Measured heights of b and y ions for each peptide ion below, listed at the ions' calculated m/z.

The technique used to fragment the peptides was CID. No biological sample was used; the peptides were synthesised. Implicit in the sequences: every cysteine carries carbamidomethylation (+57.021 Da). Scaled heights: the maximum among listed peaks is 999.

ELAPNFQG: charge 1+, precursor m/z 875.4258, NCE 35
314.171 10 b3
351.166 30 y3
525.267 10 b5
562.262 999 y5
633.299 280 y6
672.335 160 b6
800.394 210 b7

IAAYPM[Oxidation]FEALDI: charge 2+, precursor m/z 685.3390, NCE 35
247.129 360 y2
256.166 130 b3
360.213 60 y3
419.229 370 b4
431.250 150 y4
516.282 10 b5
560.293 200 y5
663.317 340 b6
707.361 160 y6
810.385 310 b7
854.396 10 y7
939.428 320 b8
951.449 919 y8
1010.465 300 b9
1114.513 80 y9
1123.549 999 b10
1238.576 450 b11

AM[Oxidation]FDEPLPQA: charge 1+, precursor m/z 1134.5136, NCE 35
707.271 110 b6
820.355 999 b7
917.407 30 b8
1045.466 140 b9
1063.476 20 y9

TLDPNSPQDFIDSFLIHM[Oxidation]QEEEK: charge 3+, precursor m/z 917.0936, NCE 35
330.166 53 b3
628.294 53 b6
703.835 53 y11++
761.348 26 y12++
809.335 39 y6
817.890 26 y13++
853.405 13 b8
891.424 53 y14++
946.393 39 y7
948.938 13 y15++
1012.967 26 y16++
1059.478 13 y8
1061.494 578 y17++
1105.010 210 y18++
1162.031 66 y19++
1172.562 13 y9
1210.557 999 y20++
1268.071 539 y21++
1406.662 13 y11

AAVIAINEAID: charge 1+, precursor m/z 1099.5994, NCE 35
426.271 30 b5
539.355 90 b6
653.398 20 b7
674.336 10 y6
745.373 20 y7
782.441 200 b8
853.478 999 b9
858.457 10 y8
966.562 979 b10

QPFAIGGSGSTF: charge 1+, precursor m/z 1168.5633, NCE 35
354.166 42 y3
411.187 141 y4
444.224 14 b4
498.219 28 y5
555.241 141 y6
557.308 169 b5
612.262 999 y7
614.330 113 b6
671.351 42 b7
725.346 380 y8
758.383 70 b8
796.384 267 y9
815.405 84 b9
902.437 141 b10
943.452 239 y10
1003.484 253 b11
1040.505 113 y11

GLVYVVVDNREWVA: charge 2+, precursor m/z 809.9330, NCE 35
375.203 20 y3
433.245 10 b4
504.245 20 y4
532.313 40 b5
558.314 10 b10++
622.835 50 b11++
631.381 60 b6
660.346 20 y5
675.346 10 y11++
715.875 859 b12++
730.450 80 b7
765.409 999 b13++
774.389 50 y6
781.422 20 y13++
845.477 20 b8
889.416 70 y7
959.520 20 b9
988.485 60 y8
1087.553 50 y9
1115.621 50 b10
1186.621 10 y10
1244.663 170 b11
1430.743 120 b12

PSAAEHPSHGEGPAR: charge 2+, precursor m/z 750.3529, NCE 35
256.129 20 b3
327.166 20 b4
400.230 110 y4
454.223 30 y9++
456.209 80 b5
522.752 30 y10++
550.741 10 b11++
586.294 110 y6
587.273 20 y11++
593.268 290 b6
622.792 20 y12++
627.779 20 b13++
658.311 160 y13++
663.297 30 b14++
690.321 20 b7
701.827 80 y14++
723.353 140 y7
777.353 30 b8
810.385 30 y8
907.438 999 y9
914.411 50 b9
1044.497 250 y10
1100.476 120 b11
1157.497 10 b12
1173.540 40 y11
1315.614 10 y13

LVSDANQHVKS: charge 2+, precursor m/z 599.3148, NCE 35
213.160 140 b2
234.145 180 y2
300.192 40 b3
333.213 100 y3
392.209 60 y7++
415.219 50 b4
449.723 40 y8++
470.272 100 y4
482.746 20 b9++
486.256 40 b5
493.239 999 y9++
542.773 180 y10++
546.793 330 b10++
712.374 130 y6
728.357 40 b7
783.411 200 y7
865.416 230 b8
898.438 110 y8
964.485 490 b9
985.470 739 y9

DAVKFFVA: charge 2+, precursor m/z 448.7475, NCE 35
187.071 260 b2
189.123 80 y2
286.140 220 b3
336.192 30 y3
354.689 50 b6++
355.715 80 y6++
391.234 30 y7++
404.224 999 b7++
414.235 30 b4
483.260 60 y4
561.303 30 b5
611.355 480 y5
708.372 490 b6
710.424 480 y6
807.440 859 b7

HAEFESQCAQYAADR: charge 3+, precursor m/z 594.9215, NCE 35
175.119 60 y1
209.103 10 b2
290.146 160 y2
298.145 40 y5++
307.632 30 b5++
338.146 10 b3
351.148 50 b6++
361.183 370 y3
362.175 110 y6++
397.693 100 y7++
415.177 80 b7++
432.220 679 y4
477.709 200 y8++
485.214 549 b4
495.193 360 b8++
530.711 599 b9++
541.738 120 y9++
585.254 230 y10++
614.257 270 b5
649.775 20 y11++
676.272 999 b11++
701.289 110 b6
711.791 619 b12++
723.342 450 y6
747.309 340 b13++
794.379 300 y7
804.823 80 b14++
829.348 200 b7
954.410 220 y8
989.378 90 b8
1060.415 80 b9
1188.474 50 b10

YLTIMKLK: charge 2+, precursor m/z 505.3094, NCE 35
260.197 40 y2
277.155 180 b2
367.236 80 y6++
378.202 80 b3
388.292 30 y3
423.778 60 y7++
491.286 50 b4
519.332 150 y4
622.327 10 b5
632.416 170 y5
733.464 999 y6
750.422 20 b6
846.548 50 y7
863.506 80 b7

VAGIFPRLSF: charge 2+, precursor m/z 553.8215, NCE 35
171.113 70 b2
228.134 130 b3
253.118 20 y2
341.218 260 b4
383.716 50 y6++
468.769 90 y8++
471.282 80 b9++
488.287 210 b5
504.287 50 y9++
522.303 30 y4
585.340 10 b6
619.356 569 y5
766.425 999 y6
854.525 30 b8
879.509 30 y7
936.530 270 y8
941.557 40 b9
1007.567 20 y9

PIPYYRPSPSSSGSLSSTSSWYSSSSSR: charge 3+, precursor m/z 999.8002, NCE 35
523.247 20 y5
610.279 70 y6
634.324 20 b5
704.802 10 y13++
773.342 80 y7
790.425 20 b6
795.402 20 b15++
838.918 30 b16++
876.887 10 y17++
882.434 20 b17++
887.477 10 b7
920.403 20 y18++
932.957 50 b18++
959.422 70 y8
963.919 30 y19++
974.509 20 b8
976.473 40 b19++
1019.989 20 b20++
1046.454 60 y9
1104.488 40 y22++
1113.029 50 b21++
1133.486 90 y10
1182.539 30 y23++
1194.561 50 b22++
1234.533 40 y11
1264.070 40 y24++
1281.593 10 b24++
1321.566 60 y12
1325.109 10 b25++
1345.602 20 y25++
1394.128 999 y26++
1408.598 50 y13